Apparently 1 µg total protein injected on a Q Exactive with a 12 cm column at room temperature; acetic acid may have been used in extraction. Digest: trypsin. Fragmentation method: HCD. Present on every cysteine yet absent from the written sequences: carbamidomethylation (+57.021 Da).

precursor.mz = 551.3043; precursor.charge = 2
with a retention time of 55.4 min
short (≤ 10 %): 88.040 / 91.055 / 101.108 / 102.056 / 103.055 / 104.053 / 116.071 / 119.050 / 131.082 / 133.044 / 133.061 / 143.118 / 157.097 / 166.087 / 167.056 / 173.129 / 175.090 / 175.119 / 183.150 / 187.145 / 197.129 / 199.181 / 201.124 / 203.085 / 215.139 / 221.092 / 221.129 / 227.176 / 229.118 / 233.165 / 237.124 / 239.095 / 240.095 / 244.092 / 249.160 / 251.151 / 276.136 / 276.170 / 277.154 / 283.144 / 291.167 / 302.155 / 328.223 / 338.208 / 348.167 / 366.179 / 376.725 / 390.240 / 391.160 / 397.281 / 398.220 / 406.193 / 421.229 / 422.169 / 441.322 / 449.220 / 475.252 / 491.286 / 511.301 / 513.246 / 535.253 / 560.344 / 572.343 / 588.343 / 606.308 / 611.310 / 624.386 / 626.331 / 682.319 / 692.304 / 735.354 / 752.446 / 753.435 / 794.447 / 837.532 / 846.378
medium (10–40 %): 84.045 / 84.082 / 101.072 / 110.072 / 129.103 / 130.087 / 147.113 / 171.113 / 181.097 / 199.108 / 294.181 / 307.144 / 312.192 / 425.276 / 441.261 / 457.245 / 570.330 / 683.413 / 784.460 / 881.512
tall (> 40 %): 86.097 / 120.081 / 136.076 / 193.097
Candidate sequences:
* GYPTILYFK (confident)
Elemental formula: C56H80N10O13 | Monoisotopic mass: 1100.5906 Da | Precursor error: +3.1 ppm | Bond coverage: 7 of 8
Peak annotations: a2 (193.097), imm Y (136.076), imm L/I (86.097), imm F (120.081), y7²⁺ (441.261), y2 (294.181), y1 (147.113), y6 (784.460), y3 (457.245), PT internal (199.108), y1-H2O (129.103), PT-CO internal (171.113), imm K-NH3 (84.082), y5 (683.413), y4 (570.330), y7 (881.512), PTI internal (312.192), PT-H2O internal (181.097), PTIL internal (425.276), y1-NH3 (130.087), b2 (221.092), b2-H2O (203.085), PTILY internal (588.343), TI internal (215.139), TI-CO internal (187.145), TIL internal (328.223), ILY internal (390.240), y2-NH3 (277.154), IL internal (227.176), TI-H2O internal (197.129), y2-H2O (276.170), TILY internal (491.286), YPTI internal (475.252), IL-CO internal (199.181), imm K (101.108)
Probably co-isolated: LFHLDPSGTFIDCK/3 at m/z 550.61, with y2 (307.144), b3 (398.220), y3 (422.169), b4 (511.301), y4 (535.253), b5 (626.331), y5 (682.319)